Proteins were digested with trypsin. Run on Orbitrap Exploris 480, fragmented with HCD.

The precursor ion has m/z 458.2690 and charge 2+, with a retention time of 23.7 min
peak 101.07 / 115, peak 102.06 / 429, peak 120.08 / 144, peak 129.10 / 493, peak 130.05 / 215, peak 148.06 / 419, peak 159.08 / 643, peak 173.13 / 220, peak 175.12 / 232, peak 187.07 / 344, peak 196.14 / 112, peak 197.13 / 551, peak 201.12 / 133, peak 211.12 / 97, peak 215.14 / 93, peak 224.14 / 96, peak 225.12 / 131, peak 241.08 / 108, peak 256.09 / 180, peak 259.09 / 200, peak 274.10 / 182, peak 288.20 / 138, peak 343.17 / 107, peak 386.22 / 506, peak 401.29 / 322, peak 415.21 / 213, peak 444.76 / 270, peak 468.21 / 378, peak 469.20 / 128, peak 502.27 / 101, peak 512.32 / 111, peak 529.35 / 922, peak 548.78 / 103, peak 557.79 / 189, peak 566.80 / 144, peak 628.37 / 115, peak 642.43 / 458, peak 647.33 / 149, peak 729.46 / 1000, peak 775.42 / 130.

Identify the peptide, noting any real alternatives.
DASLQIIR
Match confidence: high, 99%

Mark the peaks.
175.12: y1 +R; 288.20: y2 +I; 401.29: y3 +I; 529.35: y4 +Q; 642.43: y5 +L; 729.46: y6 +S; 187.07: b2 +DA; 274.10: b3 +S; 512.32: y4-17; 256.09: b3-18; 159.08: a2; 173.13: internal SL-28; 201.12: internal SL; 101.07: immonium Q

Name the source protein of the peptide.
Carbamoyl phosphate synthase large chain (carB, Q6LYH8, Methanococcus maripaludis), residues 265 to 272.